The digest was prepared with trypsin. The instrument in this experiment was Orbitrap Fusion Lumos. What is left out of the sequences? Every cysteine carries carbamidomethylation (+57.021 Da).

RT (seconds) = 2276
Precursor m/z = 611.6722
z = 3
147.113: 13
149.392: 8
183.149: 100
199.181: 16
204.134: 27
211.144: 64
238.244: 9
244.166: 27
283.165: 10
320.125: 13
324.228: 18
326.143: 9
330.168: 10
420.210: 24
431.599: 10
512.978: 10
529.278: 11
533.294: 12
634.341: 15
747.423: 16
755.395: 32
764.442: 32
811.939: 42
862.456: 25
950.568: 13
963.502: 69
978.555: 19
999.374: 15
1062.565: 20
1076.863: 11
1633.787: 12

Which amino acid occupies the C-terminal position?
K, lysine.

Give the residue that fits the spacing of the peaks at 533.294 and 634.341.
Measured gap 101.047 versus residue mass 101.048: a match to threonine (T).

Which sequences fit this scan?
PIIFGDKVTDLTLSEGK (very high, 99%)

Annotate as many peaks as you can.
a2: 183.149
y9: 963.502
b2: 211.144
y15++: 811.939
y14++: 755.395
y2: 204.134
y8: 862.456
y4: 420.210
y10: 1062.565
b3: 324.228
y7: 747.423
y6: 634.341
y1: 147.113
int FGD: 320.125
y5: 533.294
int TDL: 330.168

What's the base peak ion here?
The signal at m/z 183.149 is annotated a2: the first 2 residues (PI), charge 1+, minus CO.

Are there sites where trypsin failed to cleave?
Number missed: 1, directly after K7.

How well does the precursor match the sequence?
The theoretical value, m/z 611.6717, yields a relative error of +0.9 ppm.